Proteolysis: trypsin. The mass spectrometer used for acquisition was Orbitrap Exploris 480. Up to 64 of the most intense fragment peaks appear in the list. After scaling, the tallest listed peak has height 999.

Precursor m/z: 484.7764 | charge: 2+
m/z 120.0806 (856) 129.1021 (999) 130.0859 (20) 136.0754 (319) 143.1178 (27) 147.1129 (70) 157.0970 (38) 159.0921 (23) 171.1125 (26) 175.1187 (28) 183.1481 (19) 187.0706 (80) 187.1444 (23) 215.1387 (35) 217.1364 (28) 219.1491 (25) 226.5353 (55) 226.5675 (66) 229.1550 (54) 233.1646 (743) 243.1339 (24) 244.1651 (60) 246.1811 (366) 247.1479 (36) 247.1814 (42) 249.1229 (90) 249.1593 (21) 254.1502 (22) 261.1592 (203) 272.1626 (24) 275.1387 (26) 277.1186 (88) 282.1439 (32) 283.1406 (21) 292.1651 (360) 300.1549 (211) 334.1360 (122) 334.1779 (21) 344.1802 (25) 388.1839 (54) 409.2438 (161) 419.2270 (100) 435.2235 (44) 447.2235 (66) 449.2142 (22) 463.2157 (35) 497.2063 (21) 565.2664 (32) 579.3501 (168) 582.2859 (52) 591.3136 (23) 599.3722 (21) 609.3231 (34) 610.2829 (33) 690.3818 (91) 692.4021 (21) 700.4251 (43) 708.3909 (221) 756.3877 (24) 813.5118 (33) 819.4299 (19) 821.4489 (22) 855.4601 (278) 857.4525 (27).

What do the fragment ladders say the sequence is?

In neutral form, the 2+ precursor at m/z 484.7764 has a mass of 967.538 Da.

The y series goes from the C-terminus, and its starting value is water plus a proton (19.018):
y2 246.1811: +227.1633 = a gap, perhaps K + V
y3 409.2438: +163.0627 = Y
y5 579.3501: +170.1063 = a gap, perhaps A + V, or G + L/I
y6 708.3909: +129.0408 = E
y7 855.4601: +147.0692 = F
Between the last y ion and the whole peptide (MH+): 113.09 = L/I

b ladder, starting at 1.007 for a proton, read from the N-terminus:
b2 261.1592: +260.1519 = a gap, perhaps F + L/I
b? 447.2235: +186.0643 = a gap, perhaps W, or A + D, or E + G

Joining the ladders at b 447.2235 and y 579.3501: 57.02 = G
Joining the ladders at b 447.2235 and y 409.2438: 113.09 = L/I

These singly charged ions give only part of the sequence: LFEGLY(227.1633 Da). Each L may be isoleucine.

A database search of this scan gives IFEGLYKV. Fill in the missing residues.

Gap 227.1633 -> KV (227.163)
Its calculated mass is 967.538 Da, and the precursor gives 967.538.

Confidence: 99%
Fragment assignments: y2 at 246.18; y3 at 409.24; y5 at 579.35; y6 at 708.39; y7 at 855.46; b2 at 261.16; b4 at 447.22; y2-17 at 229.16; y6-18 at 690.38; y7-18^2 at 419.23; a2 at 233.16; internal-GL-28 at 143.12; internal-GL at 171.11; internal-EG at 187.07; internal-FE-28 at 249.12; internal-FE at 277.12; internal-EGL-18 at 282.14; internal-YK at 292.17; internal-EGL at 300.15; internal-GLY at 334.18; internal-EGLY at 463.22; imm. F at 120.08; imm. Y at 136.08